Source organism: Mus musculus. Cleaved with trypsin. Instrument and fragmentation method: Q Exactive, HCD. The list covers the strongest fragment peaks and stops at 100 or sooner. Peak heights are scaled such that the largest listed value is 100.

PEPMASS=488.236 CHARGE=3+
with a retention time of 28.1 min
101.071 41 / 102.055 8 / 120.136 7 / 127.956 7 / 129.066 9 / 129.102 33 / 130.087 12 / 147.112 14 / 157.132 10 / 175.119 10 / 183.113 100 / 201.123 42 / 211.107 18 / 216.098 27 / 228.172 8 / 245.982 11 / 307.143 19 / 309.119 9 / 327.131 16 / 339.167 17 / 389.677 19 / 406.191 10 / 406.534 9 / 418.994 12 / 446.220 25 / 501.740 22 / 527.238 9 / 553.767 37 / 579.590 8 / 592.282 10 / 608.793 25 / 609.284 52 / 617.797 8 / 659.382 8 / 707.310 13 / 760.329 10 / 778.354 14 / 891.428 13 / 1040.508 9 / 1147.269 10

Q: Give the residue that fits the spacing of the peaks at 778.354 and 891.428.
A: It works out to 113.074, which fits leucine or isoleucine (L/I) (residue mass 113.084).

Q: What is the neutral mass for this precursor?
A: 1461.686 Da, obtained as 3 × (m/z − 1.00728).

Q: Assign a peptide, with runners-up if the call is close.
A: EVQSQLADREC(+57.02)K
Confidence: firm

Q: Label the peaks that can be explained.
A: 147.112 y1, 307.143 y2, 592.282 y4, 707.310 y5, 778.354 y6, 389.677 y6^2, 891.428 y7, 446.220 y7^2, 553.767 y9^2, 617.797 y10^2, 129.102 y1-H2O, 130.087 y1-NH3, 760.329 y6-H2O, 501.740 y8-NH3^2, 608.793 y10-H2O^2, 609.284 y10-NH3^2, 211.107 b2-H2O, 339.167 b3-H2O, 102.055 a1, 201.123 a2, 216.098 QS internal, 101.071 immonium Q

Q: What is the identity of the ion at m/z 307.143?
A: The ion y2 gives the peak at m/z 307.143; it corresponds to the last 2 residues (CK), charge 1+.

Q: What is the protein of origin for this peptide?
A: Protein CIP2A (Cip2a, Q8BWY9), residues 791 to 802.